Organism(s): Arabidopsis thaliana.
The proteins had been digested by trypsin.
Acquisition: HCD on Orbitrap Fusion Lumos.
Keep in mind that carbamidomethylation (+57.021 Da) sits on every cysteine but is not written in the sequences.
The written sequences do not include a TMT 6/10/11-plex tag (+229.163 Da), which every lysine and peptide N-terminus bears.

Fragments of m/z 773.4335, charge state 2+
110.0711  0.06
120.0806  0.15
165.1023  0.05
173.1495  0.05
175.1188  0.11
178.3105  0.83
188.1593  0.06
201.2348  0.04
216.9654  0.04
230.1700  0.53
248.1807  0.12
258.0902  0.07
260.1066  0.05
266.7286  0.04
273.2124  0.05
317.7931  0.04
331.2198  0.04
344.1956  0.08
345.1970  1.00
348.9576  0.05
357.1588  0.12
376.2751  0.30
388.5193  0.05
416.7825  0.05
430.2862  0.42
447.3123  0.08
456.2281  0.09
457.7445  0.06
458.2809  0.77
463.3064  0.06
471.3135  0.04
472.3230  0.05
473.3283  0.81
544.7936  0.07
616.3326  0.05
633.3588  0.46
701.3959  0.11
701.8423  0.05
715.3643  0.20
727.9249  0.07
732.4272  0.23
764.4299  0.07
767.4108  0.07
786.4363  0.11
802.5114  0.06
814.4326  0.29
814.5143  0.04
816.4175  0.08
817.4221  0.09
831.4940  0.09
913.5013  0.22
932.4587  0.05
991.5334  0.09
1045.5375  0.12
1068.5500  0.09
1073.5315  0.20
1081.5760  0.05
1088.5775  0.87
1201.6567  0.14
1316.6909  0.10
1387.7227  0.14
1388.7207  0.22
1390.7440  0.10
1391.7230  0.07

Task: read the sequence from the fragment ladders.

Precursor record: m/z 773.4335 | charge 2+ | neutral mass 1544.852 Da.

The y series goes from the C-terminus, and its starting value is water plus a proton (19.018):
y1 376.2751: +357.2573 = K(+229.16)
y2 473.3283: +97.0532 = P
y3 633.3588: +160.0305 = C(+57.02)
y4 732.4272: +99.0684 = V
y5 831.4940: +99.0668 = V
y6 991.5334: +160.0394 = C(+57.02)
y7 1088.5775: +97.0441 = P
y8 1201.6567: +113.0792 = L/I
Spacing between the final y ion and MH+: 344.20 = D with the terminal +229.16

b series from the N-terminal end, starting value H+ (1.007):
b1 345.1970: +344.1897 = D with the terminal +229.16
b2 458.2809: +113.0839 = L/I
b4 715.3643: +257.0834 = a mass that would fit C(+57.02) + P, or E + Q
b5 814.4326: +99.0683 = V
b6 913.5013: +99.0687 = V
b7 1073.5315: +160.0302 = C(+57.02)
MH+ - H2O - last b ion: 454.32 = a mass that would fit K(+229.16) + P

The matched peptide is DIPCVVCPK, calculated mass 1544.846 Da. Note that the steps do not separate L from I.

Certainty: 99%
Fragment assignments: 230.1700 = whole tag; 258.0902 = internal PC; 260.1066 = internal CV; 345.1970 = b1; 357.1588 = internal PCV; 376.2751 = y1; 430.2862 = a2; 456.2281 = internal PCVV; 458.2809 = b2; 473.3283 = y2; 544.7936 = y7++; 616.3326 = y3-NH3; 633.3588 = y3; 715.3643 = b4; 732.4272 = y4; 764.4299 = p-H2O++; 786.4363 = a5; 814.4326 = b5; 831.4940 = y5; 913.5013 = b6; 991.5334 = y6; 1045.5375 = a7; 1073.5315 = b7; 1088.5775 = y7; 1201.6567 = y8